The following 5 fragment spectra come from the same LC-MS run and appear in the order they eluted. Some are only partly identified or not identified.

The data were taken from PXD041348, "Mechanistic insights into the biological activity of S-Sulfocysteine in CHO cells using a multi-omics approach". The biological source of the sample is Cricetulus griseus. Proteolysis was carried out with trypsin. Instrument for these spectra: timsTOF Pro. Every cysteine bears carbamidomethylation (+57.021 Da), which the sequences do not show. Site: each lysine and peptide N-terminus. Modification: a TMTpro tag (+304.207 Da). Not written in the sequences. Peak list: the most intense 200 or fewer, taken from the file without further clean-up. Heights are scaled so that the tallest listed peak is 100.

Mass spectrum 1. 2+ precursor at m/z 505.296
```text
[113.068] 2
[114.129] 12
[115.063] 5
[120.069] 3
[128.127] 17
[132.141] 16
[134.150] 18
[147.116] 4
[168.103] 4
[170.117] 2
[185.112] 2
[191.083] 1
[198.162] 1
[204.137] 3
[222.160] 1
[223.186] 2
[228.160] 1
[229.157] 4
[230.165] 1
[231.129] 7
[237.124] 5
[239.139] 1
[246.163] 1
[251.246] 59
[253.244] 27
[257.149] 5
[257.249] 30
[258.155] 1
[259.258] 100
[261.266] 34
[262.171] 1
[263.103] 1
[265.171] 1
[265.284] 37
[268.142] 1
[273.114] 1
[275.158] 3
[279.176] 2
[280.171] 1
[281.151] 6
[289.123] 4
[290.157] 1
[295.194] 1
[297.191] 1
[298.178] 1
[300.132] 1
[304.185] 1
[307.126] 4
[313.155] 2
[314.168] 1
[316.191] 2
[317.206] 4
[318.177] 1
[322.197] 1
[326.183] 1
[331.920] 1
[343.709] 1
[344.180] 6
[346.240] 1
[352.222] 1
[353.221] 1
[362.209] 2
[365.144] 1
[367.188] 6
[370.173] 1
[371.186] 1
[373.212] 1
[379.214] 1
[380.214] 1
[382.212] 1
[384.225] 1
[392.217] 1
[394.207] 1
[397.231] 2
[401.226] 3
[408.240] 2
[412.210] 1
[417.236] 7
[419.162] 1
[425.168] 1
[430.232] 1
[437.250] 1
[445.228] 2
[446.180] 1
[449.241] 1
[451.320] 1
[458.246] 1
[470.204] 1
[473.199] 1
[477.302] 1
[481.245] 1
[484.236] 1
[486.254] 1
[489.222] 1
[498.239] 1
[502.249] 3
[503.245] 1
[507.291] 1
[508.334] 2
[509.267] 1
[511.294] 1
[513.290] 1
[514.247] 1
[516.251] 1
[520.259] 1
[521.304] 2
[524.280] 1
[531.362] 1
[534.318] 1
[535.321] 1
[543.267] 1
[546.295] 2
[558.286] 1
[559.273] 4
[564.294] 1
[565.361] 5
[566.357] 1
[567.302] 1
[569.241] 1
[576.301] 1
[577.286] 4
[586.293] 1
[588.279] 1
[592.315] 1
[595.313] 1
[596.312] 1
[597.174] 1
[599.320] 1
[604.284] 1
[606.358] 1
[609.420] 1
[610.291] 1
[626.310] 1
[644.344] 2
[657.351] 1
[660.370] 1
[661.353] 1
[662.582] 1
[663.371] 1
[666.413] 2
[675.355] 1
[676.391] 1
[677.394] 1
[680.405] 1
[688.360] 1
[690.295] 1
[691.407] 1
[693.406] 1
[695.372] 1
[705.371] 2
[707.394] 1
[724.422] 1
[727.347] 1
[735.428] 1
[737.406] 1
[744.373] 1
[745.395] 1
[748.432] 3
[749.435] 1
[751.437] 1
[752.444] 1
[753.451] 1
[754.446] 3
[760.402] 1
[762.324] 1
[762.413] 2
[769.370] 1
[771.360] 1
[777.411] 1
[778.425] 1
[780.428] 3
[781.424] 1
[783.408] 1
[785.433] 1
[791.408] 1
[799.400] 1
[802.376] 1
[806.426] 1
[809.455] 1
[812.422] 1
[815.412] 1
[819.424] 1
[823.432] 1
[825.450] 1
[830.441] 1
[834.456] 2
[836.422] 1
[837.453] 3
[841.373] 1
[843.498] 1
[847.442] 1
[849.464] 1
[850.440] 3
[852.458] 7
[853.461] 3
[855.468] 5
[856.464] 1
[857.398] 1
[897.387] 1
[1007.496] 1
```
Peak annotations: none
Peptide: unassigned

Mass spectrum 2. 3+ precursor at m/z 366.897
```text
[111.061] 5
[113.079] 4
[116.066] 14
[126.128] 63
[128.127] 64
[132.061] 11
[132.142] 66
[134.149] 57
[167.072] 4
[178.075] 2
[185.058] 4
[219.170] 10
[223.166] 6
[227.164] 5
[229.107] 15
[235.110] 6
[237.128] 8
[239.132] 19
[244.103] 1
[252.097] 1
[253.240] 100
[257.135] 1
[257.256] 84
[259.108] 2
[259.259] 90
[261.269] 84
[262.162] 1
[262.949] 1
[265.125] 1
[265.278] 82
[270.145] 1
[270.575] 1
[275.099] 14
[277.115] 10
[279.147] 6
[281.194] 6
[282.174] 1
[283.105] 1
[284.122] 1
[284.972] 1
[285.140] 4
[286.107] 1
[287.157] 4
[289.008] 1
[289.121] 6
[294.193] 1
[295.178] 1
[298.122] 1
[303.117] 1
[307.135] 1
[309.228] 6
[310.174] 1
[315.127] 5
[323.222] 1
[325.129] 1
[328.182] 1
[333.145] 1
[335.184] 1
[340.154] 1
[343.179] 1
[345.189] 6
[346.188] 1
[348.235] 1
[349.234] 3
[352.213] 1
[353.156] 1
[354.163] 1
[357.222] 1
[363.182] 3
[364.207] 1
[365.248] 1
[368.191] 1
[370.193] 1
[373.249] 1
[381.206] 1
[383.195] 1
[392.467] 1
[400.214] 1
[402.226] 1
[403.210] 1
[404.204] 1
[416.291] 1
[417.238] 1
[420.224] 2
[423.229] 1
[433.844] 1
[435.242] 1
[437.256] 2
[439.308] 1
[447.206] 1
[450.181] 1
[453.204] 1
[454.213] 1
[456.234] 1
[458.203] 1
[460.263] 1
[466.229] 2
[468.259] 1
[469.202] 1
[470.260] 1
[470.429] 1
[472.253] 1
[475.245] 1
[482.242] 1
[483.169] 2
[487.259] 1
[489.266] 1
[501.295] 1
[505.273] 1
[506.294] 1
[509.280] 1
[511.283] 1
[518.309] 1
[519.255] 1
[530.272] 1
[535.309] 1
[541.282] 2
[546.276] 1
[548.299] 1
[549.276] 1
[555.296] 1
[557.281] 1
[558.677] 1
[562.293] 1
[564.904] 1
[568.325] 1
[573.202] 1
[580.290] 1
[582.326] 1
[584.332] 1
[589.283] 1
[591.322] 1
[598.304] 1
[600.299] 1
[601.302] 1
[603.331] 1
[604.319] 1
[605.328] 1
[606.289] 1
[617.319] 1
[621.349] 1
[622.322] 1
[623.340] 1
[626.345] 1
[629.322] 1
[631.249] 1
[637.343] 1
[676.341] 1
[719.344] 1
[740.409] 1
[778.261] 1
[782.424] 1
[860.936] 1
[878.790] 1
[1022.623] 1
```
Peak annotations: none
Peptide: unidentified

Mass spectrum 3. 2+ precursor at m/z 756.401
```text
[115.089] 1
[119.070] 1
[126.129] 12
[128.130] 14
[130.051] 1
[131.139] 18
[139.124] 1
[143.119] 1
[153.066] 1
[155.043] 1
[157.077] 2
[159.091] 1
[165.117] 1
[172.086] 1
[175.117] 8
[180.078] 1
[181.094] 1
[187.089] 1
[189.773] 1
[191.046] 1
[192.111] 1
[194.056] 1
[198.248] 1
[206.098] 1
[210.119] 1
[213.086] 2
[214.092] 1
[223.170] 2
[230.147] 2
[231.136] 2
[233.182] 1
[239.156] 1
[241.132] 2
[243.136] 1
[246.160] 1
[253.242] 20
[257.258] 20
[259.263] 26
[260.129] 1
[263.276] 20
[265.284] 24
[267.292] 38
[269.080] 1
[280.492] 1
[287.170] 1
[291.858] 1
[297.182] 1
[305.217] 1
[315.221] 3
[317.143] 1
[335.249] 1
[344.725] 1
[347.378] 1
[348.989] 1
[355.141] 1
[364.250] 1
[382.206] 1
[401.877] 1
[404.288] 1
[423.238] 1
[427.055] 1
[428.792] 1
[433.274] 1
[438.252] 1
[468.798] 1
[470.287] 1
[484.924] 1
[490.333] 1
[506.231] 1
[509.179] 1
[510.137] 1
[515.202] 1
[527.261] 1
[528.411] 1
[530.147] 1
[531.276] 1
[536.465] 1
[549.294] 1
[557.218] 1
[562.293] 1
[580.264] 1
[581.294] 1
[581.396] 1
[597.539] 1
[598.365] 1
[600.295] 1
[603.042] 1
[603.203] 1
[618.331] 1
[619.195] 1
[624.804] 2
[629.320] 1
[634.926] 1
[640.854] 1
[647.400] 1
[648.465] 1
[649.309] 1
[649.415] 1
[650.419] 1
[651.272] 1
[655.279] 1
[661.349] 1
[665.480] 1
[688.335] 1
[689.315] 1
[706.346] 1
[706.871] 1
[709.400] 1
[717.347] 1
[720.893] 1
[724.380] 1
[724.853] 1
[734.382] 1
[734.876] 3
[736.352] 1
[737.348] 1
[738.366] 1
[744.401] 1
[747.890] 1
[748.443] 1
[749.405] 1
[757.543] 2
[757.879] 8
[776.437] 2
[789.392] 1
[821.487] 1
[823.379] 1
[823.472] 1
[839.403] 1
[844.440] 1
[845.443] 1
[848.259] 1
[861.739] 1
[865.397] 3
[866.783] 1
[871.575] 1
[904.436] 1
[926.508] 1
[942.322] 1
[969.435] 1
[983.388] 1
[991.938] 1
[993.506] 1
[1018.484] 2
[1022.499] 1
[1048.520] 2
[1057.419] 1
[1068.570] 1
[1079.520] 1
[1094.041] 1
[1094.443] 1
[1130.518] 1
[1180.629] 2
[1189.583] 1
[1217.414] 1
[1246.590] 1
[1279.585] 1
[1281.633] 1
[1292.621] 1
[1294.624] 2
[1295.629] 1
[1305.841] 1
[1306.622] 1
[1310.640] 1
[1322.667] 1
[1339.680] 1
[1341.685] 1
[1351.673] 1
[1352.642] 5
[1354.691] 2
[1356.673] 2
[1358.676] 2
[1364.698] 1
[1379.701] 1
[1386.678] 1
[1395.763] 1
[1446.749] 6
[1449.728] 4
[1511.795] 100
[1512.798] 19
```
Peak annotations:
y1: 175.12
y2: 246.16
y5: 562.29
y7: 736.35
y8: 865.40
y10: 1079.52
b1: 433.27
b3: 647.40
b4: 776.44
precursor-NH3 2+: 747.89
precursor: 1511.80
whole tag: 305.22
reporter ion: 126.13
reporter ion: 128.13
reporter ion: 131.14
precursor isotope: 1512.80
Peptide: QTLESSQTSAR
How sure: weak

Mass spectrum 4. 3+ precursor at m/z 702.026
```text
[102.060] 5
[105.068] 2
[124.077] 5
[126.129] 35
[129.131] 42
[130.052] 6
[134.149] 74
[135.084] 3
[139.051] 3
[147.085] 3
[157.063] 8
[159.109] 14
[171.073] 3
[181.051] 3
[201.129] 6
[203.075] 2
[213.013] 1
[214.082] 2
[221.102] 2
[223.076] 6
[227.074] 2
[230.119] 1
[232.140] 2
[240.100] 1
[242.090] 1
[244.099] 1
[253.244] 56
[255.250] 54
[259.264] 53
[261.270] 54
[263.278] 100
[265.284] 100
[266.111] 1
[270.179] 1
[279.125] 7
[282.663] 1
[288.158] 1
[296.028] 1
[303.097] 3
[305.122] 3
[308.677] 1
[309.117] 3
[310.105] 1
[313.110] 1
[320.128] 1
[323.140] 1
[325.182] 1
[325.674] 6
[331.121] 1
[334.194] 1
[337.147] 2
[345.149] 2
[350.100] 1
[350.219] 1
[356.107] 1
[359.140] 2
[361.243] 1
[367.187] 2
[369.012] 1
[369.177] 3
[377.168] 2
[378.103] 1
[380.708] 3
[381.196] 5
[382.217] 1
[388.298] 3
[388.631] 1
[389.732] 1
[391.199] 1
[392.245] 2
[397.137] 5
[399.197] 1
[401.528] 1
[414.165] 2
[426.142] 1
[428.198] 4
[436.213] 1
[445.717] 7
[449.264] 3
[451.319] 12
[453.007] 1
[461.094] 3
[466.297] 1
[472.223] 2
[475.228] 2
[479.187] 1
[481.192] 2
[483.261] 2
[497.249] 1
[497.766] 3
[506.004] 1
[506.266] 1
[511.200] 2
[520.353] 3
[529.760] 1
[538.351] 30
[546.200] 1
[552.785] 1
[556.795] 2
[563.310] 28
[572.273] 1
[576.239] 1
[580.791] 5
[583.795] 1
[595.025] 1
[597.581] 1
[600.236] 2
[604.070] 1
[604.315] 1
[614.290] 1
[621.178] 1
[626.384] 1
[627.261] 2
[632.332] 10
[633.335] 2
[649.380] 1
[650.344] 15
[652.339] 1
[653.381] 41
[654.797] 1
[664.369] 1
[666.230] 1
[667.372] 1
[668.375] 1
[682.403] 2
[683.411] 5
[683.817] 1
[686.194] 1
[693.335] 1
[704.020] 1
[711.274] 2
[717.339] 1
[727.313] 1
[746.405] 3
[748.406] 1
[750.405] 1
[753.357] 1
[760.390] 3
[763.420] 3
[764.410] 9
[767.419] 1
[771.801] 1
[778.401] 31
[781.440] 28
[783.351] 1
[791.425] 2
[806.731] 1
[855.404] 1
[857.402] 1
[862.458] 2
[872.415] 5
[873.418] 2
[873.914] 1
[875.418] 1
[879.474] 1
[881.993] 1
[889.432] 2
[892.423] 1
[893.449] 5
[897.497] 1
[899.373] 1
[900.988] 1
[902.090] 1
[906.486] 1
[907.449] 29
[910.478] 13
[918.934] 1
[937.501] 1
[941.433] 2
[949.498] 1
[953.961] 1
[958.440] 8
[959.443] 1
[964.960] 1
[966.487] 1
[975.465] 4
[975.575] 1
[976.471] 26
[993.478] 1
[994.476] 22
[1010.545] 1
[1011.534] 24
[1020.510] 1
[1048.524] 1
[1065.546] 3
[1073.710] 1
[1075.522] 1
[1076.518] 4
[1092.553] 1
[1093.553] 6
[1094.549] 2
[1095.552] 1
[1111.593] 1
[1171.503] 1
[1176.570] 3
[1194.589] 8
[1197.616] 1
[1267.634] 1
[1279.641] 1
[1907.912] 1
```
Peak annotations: none
Peptide: unidentified

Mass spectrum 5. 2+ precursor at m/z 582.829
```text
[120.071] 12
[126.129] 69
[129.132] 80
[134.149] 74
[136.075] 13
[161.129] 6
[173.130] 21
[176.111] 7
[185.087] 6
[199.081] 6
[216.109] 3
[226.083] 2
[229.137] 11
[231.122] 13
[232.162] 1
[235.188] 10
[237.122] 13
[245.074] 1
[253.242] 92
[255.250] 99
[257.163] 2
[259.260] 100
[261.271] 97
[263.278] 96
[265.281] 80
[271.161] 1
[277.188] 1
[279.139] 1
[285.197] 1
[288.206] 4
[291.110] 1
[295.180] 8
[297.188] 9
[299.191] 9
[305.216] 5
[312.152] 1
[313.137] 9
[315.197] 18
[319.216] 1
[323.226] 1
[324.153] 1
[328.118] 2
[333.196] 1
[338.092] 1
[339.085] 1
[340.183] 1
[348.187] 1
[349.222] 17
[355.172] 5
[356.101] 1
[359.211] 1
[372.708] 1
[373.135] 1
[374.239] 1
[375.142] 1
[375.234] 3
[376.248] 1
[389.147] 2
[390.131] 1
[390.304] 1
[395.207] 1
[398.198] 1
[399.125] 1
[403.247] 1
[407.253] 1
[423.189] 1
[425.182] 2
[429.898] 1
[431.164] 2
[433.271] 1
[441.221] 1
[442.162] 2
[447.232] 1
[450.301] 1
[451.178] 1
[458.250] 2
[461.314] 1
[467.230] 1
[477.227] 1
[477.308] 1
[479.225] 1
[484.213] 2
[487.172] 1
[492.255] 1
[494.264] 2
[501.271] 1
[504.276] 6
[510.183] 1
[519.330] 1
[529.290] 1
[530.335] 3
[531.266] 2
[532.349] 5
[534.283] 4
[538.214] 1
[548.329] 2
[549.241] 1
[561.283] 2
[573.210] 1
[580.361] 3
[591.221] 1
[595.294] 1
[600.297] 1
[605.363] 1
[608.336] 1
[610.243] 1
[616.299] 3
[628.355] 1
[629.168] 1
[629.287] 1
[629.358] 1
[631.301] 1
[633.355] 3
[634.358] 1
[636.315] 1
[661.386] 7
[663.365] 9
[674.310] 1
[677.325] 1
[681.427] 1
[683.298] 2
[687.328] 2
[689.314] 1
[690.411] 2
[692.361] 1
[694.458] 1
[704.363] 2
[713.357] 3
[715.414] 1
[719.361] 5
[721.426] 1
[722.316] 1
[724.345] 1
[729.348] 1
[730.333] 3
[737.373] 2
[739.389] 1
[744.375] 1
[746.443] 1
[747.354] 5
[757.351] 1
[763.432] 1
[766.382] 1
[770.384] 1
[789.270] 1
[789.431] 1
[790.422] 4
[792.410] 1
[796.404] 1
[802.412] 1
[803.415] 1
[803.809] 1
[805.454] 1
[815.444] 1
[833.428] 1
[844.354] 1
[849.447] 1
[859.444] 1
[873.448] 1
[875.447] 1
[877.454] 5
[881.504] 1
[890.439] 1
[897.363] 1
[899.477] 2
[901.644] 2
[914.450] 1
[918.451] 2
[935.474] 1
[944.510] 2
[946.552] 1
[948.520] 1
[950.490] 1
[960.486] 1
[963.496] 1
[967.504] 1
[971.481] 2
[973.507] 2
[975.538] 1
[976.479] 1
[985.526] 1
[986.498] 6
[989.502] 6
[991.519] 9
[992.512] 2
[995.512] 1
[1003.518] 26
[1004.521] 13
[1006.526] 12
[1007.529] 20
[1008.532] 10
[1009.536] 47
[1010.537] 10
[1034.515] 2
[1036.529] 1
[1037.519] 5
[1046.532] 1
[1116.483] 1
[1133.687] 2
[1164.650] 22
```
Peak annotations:
y2: 288.21
y3: 375.23
y4: 504.28
y6: 747.35
b2: 532.35
b3: 661.39
b4: 790.42
b5: 877.45
y5-NH3: 616.30
y6-H2O: 729.35
y6-NH3: 730.33
b5-H2O: 859.44
b6-NH3: 973.51
a1: 390.30
precursor: 1164.65
whole tag: 305.22
reporter ion: 126.13
reporter ion: 129.13
reporter ion: 134.15
Peptide: LNEESIR
How sure: weak